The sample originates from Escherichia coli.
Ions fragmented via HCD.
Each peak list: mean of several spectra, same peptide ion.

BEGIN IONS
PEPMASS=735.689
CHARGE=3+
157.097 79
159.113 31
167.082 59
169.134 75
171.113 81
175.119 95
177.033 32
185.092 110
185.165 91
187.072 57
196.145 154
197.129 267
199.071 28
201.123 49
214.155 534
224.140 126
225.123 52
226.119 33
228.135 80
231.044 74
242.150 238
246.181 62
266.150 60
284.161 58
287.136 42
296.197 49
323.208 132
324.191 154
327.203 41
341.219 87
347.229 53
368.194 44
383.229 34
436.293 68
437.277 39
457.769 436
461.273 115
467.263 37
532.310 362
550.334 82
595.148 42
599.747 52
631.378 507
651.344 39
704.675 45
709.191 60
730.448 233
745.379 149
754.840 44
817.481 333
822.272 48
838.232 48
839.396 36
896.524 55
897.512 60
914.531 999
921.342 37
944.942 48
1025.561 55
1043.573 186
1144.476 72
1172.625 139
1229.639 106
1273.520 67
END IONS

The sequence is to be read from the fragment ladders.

The neutral mass is 2204.045 Da for the 3+ precursor at m/z 735.689.

y series read C-terminus first; origin at water plus a proton (19.018):
y2 246.181: +227.163 = perhaps K + V (order unknown)
y3 347.229: +101.048 = T
y4 461.273: +114.044 = N
y5 532.310: +71.037 = A
y6 631.378: +99.068 = V
y7 730.448: +99.070 = V
y8 817.481: +87.033 = S
y9 914.531: +97.050 = P
y10 1043.573: +129.042 = E
y11 1172.625: +129.052 = E
y12 1229.639: +57.014 = G
Beyond the last y ion, up to the whole peptide (MH+): 975.41 = unidentified residues

We read the b series from the N-terminus, starting from a proton (1.007):
b2 242.150: +241.143 = perhaps L/I + Q (order unknown)
b3 341.219: +99.069 = V

From b 341.219, y 1229.639 and the neutral mass: 635.20 = unidentified residues

Partial sequence: [gap 241.143]V[gap 635.20]GEEPSVVANT[gap 227.163].

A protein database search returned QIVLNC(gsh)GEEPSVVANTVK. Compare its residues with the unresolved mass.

The gap of 241.143 is QI, calculated 241.143.
The gap of 635.20 is LNC(gsh), calculated 635.204.
The gap of 227.163 is VK, calculated 227.163.
Total: 2204.045 Da calculated, 2204.045 Da from the precursor.

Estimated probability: 99%
Explained peaks: 157.097: int PS-28, 167.082: int PS-18, 171.113: int VA, 185.092: int PS, 187.072: int GE, 201.123: int TV, 214.155: a2, 224.140: b2-18, 225.123: b2-17, 228.135: int LN, 242.150: b2, 246.181: y2, 266.150: int PSV-18, 284.161: int PSV, 287.136: int ANT, 323.208: b3-18, 324.191: b3-17, 327.203: int VLN, 341.219: b3, 347.229: y3, 383.229: int PSVV, 436.293: b4-18, 437.277: b4-17, 457.769: y9^2, 461.273: y4, 532.310: y5, 550.334: b5-18, 595.148: int C(gsh)GE, 631.378: y6, 709.191: int NC(gsh)GE, 730.448: y7, 817.481: y8, 896.524: y9-18, 897.512: y9-17, 914.531: y9, 1025.561: y10-18, 1043.573: y10, 1144.476: b8-18, 1172.625: y11, 1229.639: y12, 1273.520: b9-18